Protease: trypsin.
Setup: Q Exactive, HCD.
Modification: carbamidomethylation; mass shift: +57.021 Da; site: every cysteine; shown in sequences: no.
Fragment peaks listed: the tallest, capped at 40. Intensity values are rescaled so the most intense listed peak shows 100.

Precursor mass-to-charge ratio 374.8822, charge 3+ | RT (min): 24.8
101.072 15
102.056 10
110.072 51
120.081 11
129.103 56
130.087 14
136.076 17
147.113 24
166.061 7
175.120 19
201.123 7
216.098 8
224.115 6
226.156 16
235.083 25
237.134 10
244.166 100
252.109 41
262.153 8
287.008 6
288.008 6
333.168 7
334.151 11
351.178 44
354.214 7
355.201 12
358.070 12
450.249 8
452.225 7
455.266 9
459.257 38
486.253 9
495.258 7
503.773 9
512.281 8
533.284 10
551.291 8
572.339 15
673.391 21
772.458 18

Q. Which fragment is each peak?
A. 147.113 y1 +K | 244.166 y2 +P | 459.257 y4 +SQ | 572.339 y5 +L | 673.391 y6 +T | 772.458 y7 +V | 455.266 y8++ +H | 512.281 y9++ +N | 351.178 b3 +VNH | 450.249 b4 +V | 551.291 b5 +T | 129.103 y1-H2O | 130.087 y1-NH3 | 226.156 y2-H2O | 354.214 y3-H2O | 355.201 y3-NH3 | 503.773 y9-NH3++ | 333.168 b3-H2O | 334.151 b3-NH3 | 533.284 b5-H2O | 201.123 int VT | 216.098 int SQ | 224.115 int NH-CO | 237.134 int HV | 252.109 int NH | 452.225 int NHVT | 101.072 imm Q | 110.072 imm H

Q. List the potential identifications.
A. {"VNHVTLSQPK": "very strong"}